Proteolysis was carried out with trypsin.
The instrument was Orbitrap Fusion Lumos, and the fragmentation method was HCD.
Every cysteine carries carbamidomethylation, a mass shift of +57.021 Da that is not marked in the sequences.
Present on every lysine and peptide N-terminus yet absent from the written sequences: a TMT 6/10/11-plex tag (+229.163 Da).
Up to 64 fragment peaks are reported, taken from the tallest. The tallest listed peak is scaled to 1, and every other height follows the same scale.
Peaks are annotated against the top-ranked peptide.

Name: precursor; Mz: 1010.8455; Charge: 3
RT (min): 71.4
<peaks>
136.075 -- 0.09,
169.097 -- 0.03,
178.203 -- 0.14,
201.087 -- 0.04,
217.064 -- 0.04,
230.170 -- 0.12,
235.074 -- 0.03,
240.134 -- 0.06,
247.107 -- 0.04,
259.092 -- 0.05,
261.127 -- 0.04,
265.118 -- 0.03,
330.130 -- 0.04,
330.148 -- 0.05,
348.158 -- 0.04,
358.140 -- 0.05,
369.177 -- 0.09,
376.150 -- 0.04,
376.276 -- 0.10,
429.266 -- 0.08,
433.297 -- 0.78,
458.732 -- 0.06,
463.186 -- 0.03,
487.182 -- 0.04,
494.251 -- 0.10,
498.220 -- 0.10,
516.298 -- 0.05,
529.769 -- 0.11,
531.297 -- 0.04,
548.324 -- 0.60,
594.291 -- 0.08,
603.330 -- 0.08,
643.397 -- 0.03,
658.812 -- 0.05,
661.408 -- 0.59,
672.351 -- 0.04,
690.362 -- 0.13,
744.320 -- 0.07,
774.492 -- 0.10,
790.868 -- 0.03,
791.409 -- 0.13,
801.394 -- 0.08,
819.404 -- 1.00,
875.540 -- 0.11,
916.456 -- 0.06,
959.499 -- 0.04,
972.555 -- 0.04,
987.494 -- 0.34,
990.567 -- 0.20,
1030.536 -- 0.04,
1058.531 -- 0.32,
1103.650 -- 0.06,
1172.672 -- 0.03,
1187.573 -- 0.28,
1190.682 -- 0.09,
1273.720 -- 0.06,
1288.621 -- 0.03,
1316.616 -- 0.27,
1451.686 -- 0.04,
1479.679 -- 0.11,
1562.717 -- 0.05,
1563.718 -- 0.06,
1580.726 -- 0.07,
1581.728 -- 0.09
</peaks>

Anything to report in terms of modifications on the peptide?
Yes. Mods: oxidation on M15 and deamidation on N22.

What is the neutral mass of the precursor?
3029.515 Da, from (m/z − 1.00728) × 3.

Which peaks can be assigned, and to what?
{"376.276": "y1", "433.297": "y2", "548.324": "y3", "661.408": "y4", "774.492": "y5", "875.540": "y6", "990.567": "y7", "1103.650": "y8", "1190.682": "y9", "429.266": "b2", "516.298": "b3", "603.330": "b4", "690.362": "b5", "819.404": "b6", "916.456": "b7", "987.494": "b8", "1058.531": "b9", "1187.573": "b10", "1316.616": "b11", "1479.679": "b12", "1580.726": "b13", "531.297": "y3-NH3", "643.397": "y4-H2O", "972.555": "y7-H2O", "1172.672": "y9-H2O", "1273.720": "y10-CH4SO", "672.351": "b5-H2O", "801.394": "b6-H2O", "1562.717": "b13-H2O", "791.409": "a6", "959.499": "a8", "1030.536": "a9", "1288.621": "a11", "1451.686": "a12", "169.097": "PA internal", "201.087": "AE internal", "217.064": "M[+15.9949]S-H2O internal", "235.074": "M[+15.9949]S internal", "240.134": "PAA internal", "247.107": "YT-H2O internal", "259.092": "EE internal", "261.127": "LM[+15.9949] internal", "265.118": "YT internal", "330.130": "AEE internal", "330.148": "LM[+15.9949]S-H2O internal", "348.158": "LM[+15.9949]S internal", "369.177": "EPAA internal", "463.186": "M[+15.9949]SID internal", "498.220": "PAAEE internal", "136.075": "immonium Y", "230.170": "whole tag", "1563.718": "b13-H2O 13C", "1581.728": "b13 13C"}

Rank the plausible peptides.
1) AQSSSEPAAEEYTLM[+15.9949]SIDTIIN[+0.9840]GK	firm, 99%

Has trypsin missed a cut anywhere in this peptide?
None.

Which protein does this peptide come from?
Glutamate--cysteine ligase catalytic subunit (Gclc, P97494), residues 504 to 527.

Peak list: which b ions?
b2, b3, b4, b5, b6, b7, b8, b9, b10, b11, b12 and b13.